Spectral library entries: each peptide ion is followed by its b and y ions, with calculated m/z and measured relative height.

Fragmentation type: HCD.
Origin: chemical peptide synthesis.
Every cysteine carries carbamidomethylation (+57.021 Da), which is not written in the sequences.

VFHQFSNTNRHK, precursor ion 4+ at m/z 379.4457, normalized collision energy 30
147.11 100 y1
257.14 53 y6+++
385.21 18 y6++
423.55 82 y10+++
428.72 25 y7++
502.26 57 y8++
554.32 16 y4
566.29 63 y9++
634.82 26 y10++
1003.51 18 y8

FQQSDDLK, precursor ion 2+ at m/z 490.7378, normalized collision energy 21
147.11 5 y1
260.20 27 y2
276.13 65 b2
375.22 3 y3
404.19 7 b3
417.20 16 y7++
490.25 4 y4
577.28 24 y5
606.25 1 b5
705.34 100 y6
721.28 11 b6
833.40 6 y7

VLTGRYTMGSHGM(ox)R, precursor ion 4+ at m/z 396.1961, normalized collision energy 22
175.12 1 y1
213.16 6 b2
258.62 2 y4++
302.14 1 y5++
330.65 1 y6++
379.18 3 y3
396.22 17 b7++
423.53 4 y11+++
457.21 100 y12+++
494.90 48 y13+++
516.23 1 y4
528.22 1 y9++
603.27 1 y5
634.78 1 y11++
660.29 1 y6
685.31 2 y12++